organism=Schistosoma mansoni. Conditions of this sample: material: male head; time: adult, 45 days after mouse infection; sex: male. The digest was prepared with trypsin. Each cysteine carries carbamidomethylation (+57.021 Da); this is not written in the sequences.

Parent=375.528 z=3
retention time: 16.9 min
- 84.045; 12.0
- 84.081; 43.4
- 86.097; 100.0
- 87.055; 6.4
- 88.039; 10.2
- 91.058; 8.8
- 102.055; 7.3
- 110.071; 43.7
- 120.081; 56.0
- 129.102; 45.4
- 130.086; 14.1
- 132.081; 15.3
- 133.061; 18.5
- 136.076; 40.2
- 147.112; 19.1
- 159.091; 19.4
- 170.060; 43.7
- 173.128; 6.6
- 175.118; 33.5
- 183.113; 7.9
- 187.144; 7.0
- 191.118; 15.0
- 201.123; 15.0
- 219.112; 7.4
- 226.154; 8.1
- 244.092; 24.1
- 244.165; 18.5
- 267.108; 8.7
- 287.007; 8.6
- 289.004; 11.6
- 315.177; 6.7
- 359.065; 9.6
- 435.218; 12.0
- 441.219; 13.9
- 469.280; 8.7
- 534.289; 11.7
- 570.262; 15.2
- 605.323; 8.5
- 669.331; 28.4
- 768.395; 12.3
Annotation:
y1 +R: 175.118
y3 +HE: 441.219
y4 +E: 570.262
y5 +V: 669.331
y6 +V: 768.395
a2: 201.123
imm. E-H2O: 84.045
imm. L/I: 86.097
imm. D: 88.039
imm. E: 102.055
imm. H: 110.071
Sequences that fit: {"IDQVVEHER": "99%"}
Mods: none
Elemental formula: C47H77N15O17
Calculated mass: 1123.5622 Da
Explained intensity: 36%
Cleavages seen: 5 of 8
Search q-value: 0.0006
Protein match: Protein sleepless (G4LZC5)
Position in protein: 72-80
Precursor neutral mass: 1123.562 Da